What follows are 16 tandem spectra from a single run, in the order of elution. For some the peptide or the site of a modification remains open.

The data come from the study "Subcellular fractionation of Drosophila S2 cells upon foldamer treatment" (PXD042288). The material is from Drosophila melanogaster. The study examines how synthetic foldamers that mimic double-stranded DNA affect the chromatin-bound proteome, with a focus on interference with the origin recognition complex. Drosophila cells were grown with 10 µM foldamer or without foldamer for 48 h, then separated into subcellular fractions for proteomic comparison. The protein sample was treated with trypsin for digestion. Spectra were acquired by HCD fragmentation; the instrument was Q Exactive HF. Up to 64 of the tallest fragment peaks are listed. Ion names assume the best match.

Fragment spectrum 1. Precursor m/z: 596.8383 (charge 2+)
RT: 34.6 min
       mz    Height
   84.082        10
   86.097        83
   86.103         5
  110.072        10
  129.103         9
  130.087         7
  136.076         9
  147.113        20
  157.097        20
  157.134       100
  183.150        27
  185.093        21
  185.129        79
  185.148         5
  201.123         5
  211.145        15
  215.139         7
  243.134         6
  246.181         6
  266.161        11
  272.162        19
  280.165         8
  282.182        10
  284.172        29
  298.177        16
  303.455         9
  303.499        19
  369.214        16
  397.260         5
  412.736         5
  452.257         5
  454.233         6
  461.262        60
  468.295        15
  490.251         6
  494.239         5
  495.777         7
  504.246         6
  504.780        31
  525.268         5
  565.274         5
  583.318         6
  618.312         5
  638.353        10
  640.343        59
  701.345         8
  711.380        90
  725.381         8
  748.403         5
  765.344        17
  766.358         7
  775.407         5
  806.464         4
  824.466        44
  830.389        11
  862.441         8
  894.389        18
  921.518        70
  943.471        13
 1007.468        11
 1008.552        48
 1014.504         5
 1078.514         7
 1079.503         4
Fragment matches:
147.113	y1
284.172	y2
397.260	y3
468.295	y4
583.318	y5
640.343	y6
711.380	y7
824.466	y8
412.736	y8²⁺
921.518	y9
461.262	y9²⁺
1008.552	y10
504.780	y10²⁺
185.129	b2
272.162	b3
369.214	b4
725.381	b8
129.103	y1-H2O
130.087	y1-NH3
266.161	y2-H2O
452.257	y9-H2O²⁺
495.777	y10-H2O²⁺
157.134	a2
157.097	internal SP-CO
183.150	internal PL-CO
185.093	internal SP
201.123	internal IS
211.145	internal PL
280.165	internal ISP-H2O
282.182	internal PLA
298.177	internal ISP
454.233	internal PLAGD
525.268	internal PLAGDA
84.082	K-NH3 immonium
86.097	L/I immonium
110.072	H immonium
Top candidate: AISPLAGDAIHK (99%)
Chemical formula: C53H89N15O16
Bonds covered: 10 of 11
Order not fixed by the main ion series: A1-I2

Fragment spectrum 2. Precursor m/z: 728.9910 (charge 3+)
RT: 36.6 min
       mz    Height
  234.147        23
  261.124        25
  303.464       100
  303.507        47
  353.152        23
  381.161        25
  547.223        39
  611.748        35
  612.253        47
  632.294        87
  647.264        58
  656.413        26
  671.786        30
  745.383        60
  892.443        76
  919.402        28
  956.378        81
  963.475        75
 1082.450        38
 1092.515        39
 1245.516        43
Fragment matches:
234.147	y2
632.294	y6
745.383	y7
892.443	y8
963.475	y9
1092.515	y10
956.378	b9
547.223	b10²⁺
611.748	b11²⁺
647.264	b12²⁺
612.253	b11²⁺ 13C
Top candidate: GGEHNAQFDHEAFLGPDESK (90%)
Chemical formula: C94H133N27O34
Bonds covered: 7 of 19
Species: Drosophila melanogaster
Order not fixed by the main ion series: G1-D9, G15-E18, S19-K20

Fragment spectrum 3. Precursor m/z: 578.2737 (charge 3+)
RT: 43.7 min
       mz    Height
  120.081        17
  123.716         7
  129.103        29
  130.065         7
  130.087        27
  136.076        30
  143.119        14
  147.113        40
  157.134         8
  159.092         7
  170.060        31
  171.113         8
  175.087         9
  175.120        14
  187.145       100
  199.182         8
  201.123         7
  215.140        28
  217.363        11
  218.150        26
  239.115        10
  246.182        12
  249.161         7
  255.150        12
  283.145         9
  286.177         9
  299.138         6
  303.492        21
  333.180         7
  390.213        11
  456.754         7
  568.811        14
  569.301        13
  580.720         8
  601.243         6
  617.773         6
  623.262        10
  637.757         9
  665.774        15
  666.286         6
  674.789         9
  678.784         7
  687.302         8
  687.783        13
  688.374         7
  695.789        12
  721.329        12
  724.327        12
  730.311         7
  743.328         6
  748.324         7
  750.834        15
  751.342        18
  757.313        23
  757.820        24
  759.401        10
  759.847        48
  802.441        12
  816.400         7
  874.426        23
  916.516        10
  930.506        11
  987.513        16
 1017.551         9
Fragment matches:
147.113	y1
246.182	y2
617.773	y11²⁺
674.789	y12²⁺
724.327	y13²⁺
759.847	y14²⁺
215.140	b2
286.177	b3
129.103	y1-H2O
130.087	y1-NH3
666.286	y12-NH3²⁺
750.834	y14-H2O²⁺
751.342	y14-NH3²⁺
569.301	b6-NH3
187.145	a2
143.119	internal AV-CO
171.113	internal AV
136.076	Y immonium
Top candidate: TLAVNSGYDAQDTIVK, carrying a calcium ion in place of two protons (+37.947 Da) at an undetermined site (40%); something else (60%)

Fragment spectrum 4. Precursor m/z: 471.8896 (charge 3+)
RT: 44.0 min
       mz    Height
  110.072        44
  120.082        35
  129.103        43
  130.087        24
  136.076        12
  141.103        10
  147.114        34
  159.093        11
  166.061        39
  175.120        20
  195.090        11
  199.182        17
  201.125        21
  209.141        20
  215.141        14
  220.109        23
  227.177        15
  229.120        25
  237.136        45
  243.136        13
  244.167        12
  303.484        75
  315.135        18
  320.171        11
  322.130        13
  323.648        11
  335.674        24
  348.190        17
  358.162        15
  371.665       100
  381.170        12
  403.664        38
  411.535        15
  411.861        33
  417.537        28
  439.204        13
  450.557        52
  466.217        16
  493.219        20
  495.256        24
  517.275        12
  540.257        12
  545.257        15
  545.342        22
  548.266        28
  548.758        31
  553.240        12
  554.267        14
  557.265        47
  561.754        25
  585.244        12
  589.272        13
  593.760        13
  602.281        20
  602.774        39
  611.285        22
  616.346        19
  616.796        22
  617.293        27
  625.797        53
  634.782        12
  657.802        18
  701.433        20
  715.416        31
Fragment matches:
147.114	y1
348.190	y3
495.256	y4
381.170	y6²⁺
466.217	y8²⁺
589.272	y10²⁺
657.802	y11²⁺
237.136	b2
540.257	b5
403.664	b7²⁺
129.103	y1-H2O
130.087	y1-NH3
625.797	y11-CH4SO²⁺
320.171	b3-CH4SO
209.141	a2
450.557	precursor-CH4SO³⁺
110.072	H immonium
120.082	F immonium
Top candidate: VHM(ox)VGIDIFSNK + a calcium ion in place of two protons (+37.947 Da) (site open) (90%)
Species: Drosophila melanogaster

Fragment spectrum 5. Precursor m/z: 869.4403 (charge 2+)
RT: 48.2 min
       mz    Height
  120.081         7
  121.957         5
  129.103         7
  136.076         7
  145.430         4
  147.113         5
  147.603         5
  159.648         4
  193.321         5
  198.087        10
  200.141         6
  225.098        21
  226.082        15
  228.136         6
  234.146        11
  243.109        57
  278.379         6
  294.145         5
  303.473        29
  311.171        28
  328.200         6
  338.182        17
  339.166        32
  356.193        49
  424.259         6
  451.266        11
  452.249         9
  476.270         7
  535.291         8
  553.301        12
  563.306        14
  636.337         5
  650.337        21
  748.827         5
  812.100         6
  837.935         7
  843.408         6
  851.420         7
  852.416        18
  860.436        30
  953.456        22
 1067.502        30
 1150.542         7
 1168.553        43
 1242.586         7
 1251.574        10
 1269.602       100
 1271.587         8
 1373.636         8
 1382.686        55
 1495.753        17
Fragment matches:
147.113	y1
234.146	y2
476.270	y4
563.306	y5
650.337	y6
852.416	y7
953.456	y8
1067.502	y9
1168.553	y10
1269.602	y11
1382.686	y12
1495.753	y13
243.109	b2
356.193	b3
129.103	y1-H2O
1150.542	y10-H2O
1251.574	y11-H2O
225.098	b2-H2O
226.082	b2-NH3
338.182	b3-H2O
339.166	b3-NH3
451.266	b4-H2O
452.249	b4-NH3
553.301	b5-NH3
1373.636	b12-H2O
328.200	a3
860.436	precursor-H2O²⁺
200.141	internal NI-CO
228.136	internal NI
Top candidate: QNILTTNTW(ox)SSELSK (90%)
Chemical formula: C74H120N20O28
Bonds covered: 12 of 14
Species: Drosophila melanogaster
Order not fixed by the main ion series: Q1-N2, E12-L13

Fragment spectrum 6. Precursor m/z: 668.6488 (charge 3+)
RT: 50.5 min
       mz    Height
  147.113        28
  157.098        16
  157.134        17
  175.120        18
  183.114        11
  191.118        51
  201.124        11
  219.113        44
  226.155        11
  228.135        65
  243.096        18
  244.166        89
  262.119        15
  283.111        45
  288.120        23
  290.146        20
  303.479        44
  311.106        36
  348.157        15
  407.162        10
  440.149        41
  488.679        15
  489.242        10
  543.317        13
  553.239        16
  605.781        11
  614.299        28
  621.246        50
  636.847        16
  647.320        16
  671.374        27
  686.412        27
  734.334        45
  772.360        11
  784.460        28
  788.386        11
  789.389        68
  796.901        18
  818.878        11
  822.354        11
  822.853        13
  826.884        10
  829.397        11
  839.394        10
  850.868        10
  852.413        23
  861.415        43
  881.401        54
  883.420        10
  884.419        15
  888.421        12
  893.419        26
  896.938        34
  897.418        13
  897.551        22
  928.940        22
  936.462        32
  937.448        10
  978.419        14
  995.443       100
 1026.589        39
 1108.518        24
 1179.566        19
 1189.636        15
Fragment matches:
147.113	y1
686.412	y6
772.360	y13²⁺
893.419	y15²⁺
928.940	y16²⁺
219.113	b2
348.157	b3
884.419	y15-H2O²⁺
896.938	y16-CH4SO²⁺
191.118	a2
647.320	precursor-CH4SO³⁺
Top candidate: FAELM(ox)SNEITQPVETIK and a calcium ion in place of two protons (+37.947 Da), position not fixed by the fragments (40%); something else (60%)

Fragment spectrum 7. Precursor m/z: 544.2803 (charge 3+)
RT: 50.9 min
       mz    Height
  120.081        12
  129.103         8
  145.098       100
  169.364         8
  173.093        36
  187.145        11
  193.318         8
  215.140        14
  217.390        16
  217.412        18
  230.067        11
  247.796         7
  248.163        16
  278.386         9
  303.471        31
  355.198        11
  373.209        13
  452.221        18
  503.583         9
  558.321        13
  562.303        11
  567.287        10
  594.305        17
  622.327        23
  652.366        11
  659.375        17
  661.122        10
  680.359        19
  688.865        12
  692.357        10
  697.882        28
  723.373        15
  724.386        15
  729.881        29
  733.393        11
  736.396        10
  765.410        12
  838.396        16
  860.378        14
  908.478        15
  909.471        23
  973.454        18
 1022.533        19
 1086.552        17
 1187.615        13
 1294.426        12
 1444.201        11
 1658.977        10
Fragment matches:
248.163	y2
452.221	y4
622.327	y6
723.373	y7
860.378	y8
973.454	y9
1086.552	y10
1187.615	y11
594.305	y11²⁺
729.881	y14²⁺
765.410	y15²⁺
173.093	b2
908.478	b9
129.103	y1-H2O
659.375	y7-CH4SO
909.471	y9-CH4SO
562.303	y11-CH4SO²⁺
692.357	y13-H2O²⁺
697.882	y14-CH4SO²⁺
145.098	a2
187.145	internal TL-CO
215.140	internal TL
373.209	internal GTLT
Top candidate: TAGTLTIIDTGIGM(ox)TK with a sodium ion in place of a proton (+21.982 Da) (unlocalised) (90%)
Species: Drosophila melanogaster

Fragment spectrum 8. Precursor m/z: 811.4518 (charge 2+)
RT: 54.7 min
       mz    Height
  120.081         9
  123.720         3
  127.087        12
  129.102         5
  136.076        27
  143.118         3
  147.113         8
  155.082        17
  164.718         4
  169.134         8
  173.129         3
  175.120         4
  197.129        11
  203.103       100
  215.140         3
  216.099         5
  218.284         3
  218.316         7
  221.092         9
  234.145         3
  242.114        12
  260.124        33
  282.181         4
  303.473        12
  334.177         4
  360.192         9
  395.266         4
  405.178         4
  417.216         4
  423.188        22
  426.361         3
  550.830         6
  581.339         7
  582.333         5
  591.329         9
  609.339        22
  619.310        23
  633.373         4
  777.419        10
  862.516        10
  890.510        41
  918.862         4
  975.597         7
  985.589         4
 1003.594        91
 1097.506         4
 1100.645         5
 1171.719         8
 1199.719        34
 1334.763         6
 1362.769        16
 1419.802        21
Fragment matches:
203.103	y2
260.124	y3
423.188	y4
619.310	y6
609.339	b6
777.419	b8
890.510	b9
1003.594	b10
1100.645	b11
550.830	b11²⁺
1199.719	b12
1362.769	b13
1419.802	b14
242.114	y3-H2O
405.178	y4-H2O
591.329	b6-H2O
985.589	b10-H2O
143.118	a2
581.339	a6
862.516	a9
975.597	a10
1171.719	a12
127.087	internal GP-CO
155.082	internal GP
169.134	internal PV-CO
197.129	internal PV
215.140	internal IT
221.092	internal YG
282.181	internal PAL
360.192	internal PVY
395.266	internal PALI
417.216	internal PVYG
136.076	Y immonium
Top candidate: IGSITHPALIPVYGPS (99%)
Chemical formula: C76H120N18O21
Bonds covered: 8 of 15
Species: Drosophila melanogaster
Order not fixed by the main ion series: I1-H6, P7-A8, P15-S16

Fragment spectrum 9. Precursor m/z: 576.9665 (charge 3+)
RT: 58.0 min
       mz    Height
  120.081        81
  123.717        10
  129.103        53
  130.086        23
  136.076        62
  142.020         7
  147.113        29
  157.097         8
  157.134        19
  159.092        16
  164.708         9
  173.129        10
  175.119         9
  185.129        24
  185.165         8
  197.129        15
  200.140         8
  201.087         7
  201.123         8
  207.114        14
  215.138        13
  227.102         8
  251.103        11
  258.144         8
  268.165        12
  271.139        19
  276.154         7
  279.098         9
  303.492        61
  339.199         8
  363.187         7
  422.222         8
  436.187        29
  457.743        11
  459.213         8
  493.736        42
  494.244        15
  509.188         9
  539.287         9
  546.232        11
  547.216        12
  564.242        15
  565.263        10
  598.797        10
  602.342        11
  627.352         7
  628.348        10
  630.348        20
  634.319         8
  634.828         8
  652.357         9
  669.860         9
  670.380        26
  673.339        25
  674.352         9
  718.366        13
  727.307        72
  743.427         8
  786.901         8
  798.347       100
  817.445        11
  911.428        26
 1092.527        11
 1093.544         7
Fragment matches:
147.113	y1
276.154	y2
363.187	y3
630.348	y6
743.427	y7
1092.527	y10
673.339	y13²⁺
786.901	y15²⁺
157.097	b2
271.139	b3
130.086	y1-NH3
258.144	y2-H2O
129.103	a2
Top candidate: GVNLPGVPVDLPAVSEK with a calcium ion in place of two protons (+37.947 Da) (unlocalised) (90%)
Species: Drosophila melanogaster

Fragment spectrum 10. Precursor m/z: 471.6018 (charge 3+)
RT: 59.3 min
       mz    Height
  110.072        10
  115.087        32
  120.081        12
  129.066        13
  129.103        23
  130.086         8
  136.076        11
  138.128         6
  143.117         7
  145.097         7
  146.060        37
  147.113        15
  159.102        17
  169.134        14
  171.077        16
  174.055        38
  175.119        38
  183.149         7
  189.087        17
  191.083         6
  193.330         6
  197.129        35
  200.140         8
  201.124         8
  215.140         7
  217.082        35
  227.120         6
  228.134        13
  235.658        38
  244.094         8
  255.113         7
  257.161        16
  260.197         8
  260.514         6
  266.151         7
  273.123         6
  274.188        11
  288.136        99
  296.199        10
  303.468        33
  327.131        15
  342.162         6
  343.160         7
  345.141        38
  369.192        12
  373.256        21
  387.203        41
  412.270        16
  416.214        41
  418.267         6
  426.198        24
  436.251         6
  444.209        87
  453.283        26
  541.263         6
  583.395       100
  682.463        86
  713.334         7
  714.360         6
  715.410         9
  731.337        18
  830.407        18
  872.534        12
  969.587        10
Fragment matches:
175.119	y1
274.188	y2
373.256	y3
235.658	y4²⁺
583.395	y5
682.463	y6
872.534	y7
969.587	y8
217.082	b2
345.141	b4
444.209	b5
541.263	b6
731.337	b7
830.407	b8
257.161	y2-NH3
453.283	y4-NH3
327.131	b4-H2O
426.198	b5-H2O
713.334	b7-H2O
189.087	a2
416.214	a5
129.066	internal AG
169.134	internal VP-CO
197.129	internal VP
228.134	internal AGV
244.094	internal DAG
288.136	internal PW(kyn)
296.199	internal PVV
343.160	internal DAGV
387.203	internal VPW(kyn)
Top candidate: TDAGVPW(kyn)VLPVVR (90%)
Chemical formula: C65H105N17O18
Bonds covered: 10 of 12
Species: Drosophila melanogaster
Order not fixed by the main ion series: T1-D2, A3-G4

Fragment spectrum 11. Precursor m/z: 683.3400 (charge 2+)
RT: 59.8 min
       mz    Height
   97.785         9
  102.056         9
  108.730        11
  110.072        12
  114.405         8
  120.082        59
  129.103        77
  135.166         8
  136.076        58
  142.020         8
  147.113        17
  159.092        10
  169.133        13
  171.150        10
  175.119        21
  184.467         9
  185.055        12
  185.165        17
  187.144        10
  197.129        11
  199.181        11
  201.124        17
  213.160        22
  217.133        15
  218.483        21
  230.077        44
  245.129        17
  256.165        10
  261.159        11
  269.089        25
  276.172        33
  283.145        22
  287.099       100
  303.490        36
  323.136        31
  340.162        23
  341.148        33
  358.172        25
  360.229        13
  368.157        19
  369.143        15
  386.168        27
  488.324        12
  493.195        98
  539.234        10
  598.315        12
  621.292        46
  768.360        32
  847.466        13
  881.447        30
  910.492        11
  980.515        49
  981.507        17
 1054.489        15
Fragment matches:
493.195	y4
621.292	y5
768.360	y6
881.447	y7
980.515	y8
230.077	b2
287.099	b3
386.168	b4
598.315	b6
269.089	b3-H2O
368.157	b4-H2O
369.143	b4-NH3
358.172	a4
185.165	internal VL-CO
213.160	internal VL
217.133	internal PF-CO
245.129	internal PF
256.165	internal GVV
261.159	internal LF
276.172	internal FK
360.229	internal VLF
488.324	internal VLFK
120.082	F immonium
Top candidate: DNGVVLFKPFDD (99%)
Chemical formula: C63H92N14O20
Bonds covered: 7 of 11
Species: Drosophila melanogaster
Order not fixed by the main ion series: D1-N2, P9-D12

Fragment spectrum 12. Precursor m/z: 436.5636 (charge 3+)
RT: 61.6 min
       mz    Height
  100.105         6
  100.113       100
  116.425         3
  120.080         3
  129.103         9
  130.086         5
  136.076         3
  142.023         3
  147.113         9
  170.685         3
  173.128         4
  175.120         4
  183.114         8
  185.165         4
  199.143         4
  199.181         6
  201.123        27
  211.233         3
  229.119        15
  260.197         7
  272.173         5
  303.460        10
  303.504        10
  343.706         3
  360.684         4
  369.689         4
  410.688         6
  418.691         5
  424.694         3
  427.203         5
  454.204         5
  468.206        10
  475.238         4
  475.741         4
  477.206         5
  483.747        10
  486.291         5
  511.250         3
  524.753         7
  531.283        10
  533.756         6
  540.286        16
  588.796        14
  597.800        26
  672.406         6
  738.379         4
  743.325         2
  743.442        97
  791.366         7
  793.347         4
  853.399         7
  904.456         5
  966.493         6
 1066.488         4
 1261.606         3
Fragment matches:
147.113	y1
260.197	y2
738.379	y6
369.689	y6²⁺
853.399	y7
427.203	y7²⁺
966.493	y8
483.747	y8²⁺
540.286	y9²⁺
597.800	y10²⁺
229.119	b2
129.103	y1-H2O
130.086	y1-NH3
360.684	y6-H2O²⁺
418.691	y7-NH3²⁺
475.238	y8-NH3²⁺
531.283	y9-H2O²⁺
588.796	y10-H2O²⁺
201.123	a2
475.741	y8-NH3²⁺ 13C
Top candidate: LDILDTLPEIK plus a calcium ion in place of two protons (+37.947 Da), site not determined (90%)

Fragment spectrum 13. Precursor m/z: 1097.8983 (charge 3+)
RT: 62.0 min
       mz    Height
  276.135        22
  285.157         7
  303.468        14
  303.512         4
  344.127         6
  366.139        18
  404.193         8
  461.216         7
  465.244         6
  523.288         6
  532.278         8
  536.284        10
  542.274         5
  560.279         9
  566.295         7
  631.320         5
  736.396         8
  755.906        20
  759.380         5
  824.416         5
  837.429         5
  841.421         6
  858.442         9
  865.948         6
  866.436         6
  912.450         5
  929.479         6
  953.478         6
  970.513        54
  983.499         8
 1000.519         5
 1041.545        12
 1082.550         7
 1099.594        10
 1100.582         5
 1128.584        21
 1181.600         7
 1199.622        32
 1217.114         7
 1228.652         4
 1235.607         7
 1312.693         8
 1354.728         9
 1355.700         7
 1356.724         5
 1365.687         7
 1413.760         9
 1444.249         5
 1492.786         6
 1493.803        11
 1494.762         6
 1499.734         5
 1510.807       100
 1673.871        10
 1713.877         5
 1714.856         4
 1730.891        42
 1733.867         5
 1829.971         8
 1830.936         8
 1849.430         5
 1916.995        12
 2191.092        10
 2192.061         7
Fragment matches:
465.244	y4
536.284	y5
736.396	y7
970.513	y9
1041.545	y10
1128.584	y11
1199.622	y12
1312.693	y13
1413.760	y14
1510.807	y15
755.906	y15²⁺
1673.871	y16
837.429	y16²⁺
1730.891	y17
865.948	y17²⁺
1829.971	y18
1916.995	y19
2191.092	y21
1365.687	y27²⁺
276.135	b2
404.193	b3
461.216	b4
560.279	b5
631.320	b6
858.442	b8
929.479	b9
1000.519	b10
1099.594	b11
953.478	y9-NH3
1181.600	y12-H2O
1492.786	y15-H2O
1713.877	y17-NH3
542.274	b5-H2O
841.421	b8-NH3
912.450	b9-NH3
983.499	b10-NH3
1082.550	b11-NH3
1355.700	b13-H2O
285.157	internal QGV
Top candidate: FQQGVANLAAVC[+58.0055]LSVGYPTIASAPHSIANGFK via the M+2 peak (90%)
Species: Drosophila melanogaster

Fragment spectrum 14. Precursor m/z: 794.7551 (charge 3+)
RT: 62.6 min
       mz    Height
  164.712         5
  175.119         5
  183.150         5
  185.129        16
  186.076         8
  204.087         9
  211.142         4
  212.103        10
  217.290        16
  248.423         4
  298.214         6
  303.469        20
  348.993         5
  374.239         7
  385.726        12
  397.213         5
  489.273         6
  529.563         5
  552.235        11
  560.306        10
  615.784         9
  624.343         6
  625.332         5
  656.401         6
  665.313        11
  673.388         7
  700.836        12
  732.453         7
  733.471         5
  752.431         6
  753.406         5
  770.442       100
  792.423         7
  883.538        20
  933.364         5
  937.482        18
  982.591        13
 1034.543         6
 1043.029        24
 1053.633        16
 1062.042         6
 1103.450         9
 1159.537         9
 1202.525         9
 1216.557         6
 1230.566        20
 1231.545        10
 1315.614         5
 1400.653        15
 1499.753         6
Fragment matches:
374.239	y3
489.273	y4
560.306	y5
673.388	y6
770.442	y7
385.726	y7²⁺
883.538	y8
982.591	y9
1053.633	y10
937.482	y18²⁺
1043.029	y20²⁺
185.129	b2
298.214	b3
1159.537	b11
1230.566	b12
1400.653	b14
1499.753	b15
752.431	y7-H2O
753.406	y7-NH3
212.103	internal PN
Top candidate: ALIPNPSAEEDAVAVIPLADNLK plus a sodium ion in place of a proton (+21.982 Da), site not determined (90%)
Species: Drosophila melanogaster

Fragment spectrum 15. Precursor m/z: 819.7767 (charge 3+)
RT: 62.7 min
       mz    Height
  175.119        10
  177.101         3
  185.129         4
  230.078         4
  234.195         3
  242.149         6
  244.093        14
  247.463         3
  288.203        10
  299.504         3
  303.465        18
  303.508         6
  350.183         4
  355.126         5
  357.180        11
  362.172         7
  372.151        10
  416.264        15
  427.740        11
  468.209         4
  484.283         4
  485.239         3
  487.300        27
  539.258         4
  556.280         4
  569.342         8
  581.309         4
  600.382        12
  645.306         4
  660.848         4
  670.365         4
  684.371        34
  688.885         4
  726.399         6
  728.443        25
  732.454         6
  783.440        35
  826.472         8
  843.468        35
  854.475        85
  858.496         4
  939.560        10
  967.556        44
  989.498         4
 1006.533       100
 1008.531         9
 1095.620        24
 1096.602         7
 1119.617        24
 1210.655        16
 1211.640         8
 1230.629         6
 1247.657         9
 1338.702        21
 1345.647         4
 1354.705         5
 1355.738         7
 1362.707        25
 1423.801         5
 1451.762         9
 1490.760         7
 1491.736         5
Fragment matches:
175.119	y1
288.203	y2
416.264	y3
487.300	y4
600.382	y5
728.443	y6
843.468	y7
1006.533	y8
1119.617	y9
1362.707	y11
1490.760	y12
569.342	b5
684.371	b6
783.440	b7
854.475	b8
427.740	b8²⁺
967.556	b9
484.283	b9²⁺
1095.620	b10
1210.655	b11
1338.702	b12
726.399	b13²⁺
989.498	y8-NH3
660.848	b12-H2O²⁺
939.560	a9
185.129	internal AL
242.149	internal LQ
244.093	internal QD
357.180	internal LQD
372.151	internal QDQ
485.239	internal LQDQ
Top candidate: RAEVLDVALQDQIYDQLAQLR (99%)
Chemical formula: C107H177N31O35
Bonds covered: 16 of 20
Species: Drosophila melanogaster
Order not fixed by the main ion series: R1-L5

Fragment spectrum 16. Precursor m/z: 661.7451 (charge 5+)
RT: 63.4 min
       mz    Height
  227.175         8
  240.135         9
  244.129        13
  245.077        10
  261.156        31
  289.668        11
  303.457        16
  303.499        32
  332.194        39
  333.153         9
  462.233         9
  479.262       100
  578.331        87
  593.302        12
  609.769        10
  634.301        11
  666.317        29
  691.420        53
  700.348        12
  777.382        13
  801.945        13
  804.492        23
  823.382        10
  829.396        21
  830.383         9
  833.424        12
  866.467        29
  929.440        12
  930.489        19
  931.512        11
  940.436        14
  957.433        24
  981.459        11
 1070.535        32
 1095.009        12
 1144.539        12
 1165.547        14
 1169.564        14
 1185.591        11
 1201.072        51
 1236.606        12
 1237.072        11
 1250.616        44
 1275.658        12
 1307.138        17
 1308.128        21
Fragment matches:
261.156	y2
332.194	y3
479.262	y4
240.135	y4²⁺
578.331	y5
289.668	y5²⁺
691.420	y6
804.492	y7
801.945	y14²⁺
866.467	y15²⁺
930.489	y16²⁺
829.396	b7
1070.535	b9
666.317	b11²⁺
1165.547	b19²⁺
777.382	b19³⁺
1201.072	b20²⁺
1250.616	b21²⁺
1307.138	b22²⁺
244.129	y2-NH3
462.233	y4-NH3
227.175	internal LL
245.077	internal ED
Top candidate: ITEAERELQNM(ox)LQEDELRDAVLLVFANK via the M+1 peak (99%)
Chemical formula: C142H235N39O49S
Bonds covered: 14 of 27
Species: Drosophila melanogaster
Order not fixed by the main ion series: I1-E7, L8-Q9, N10-M11, D15-D19, N27-K28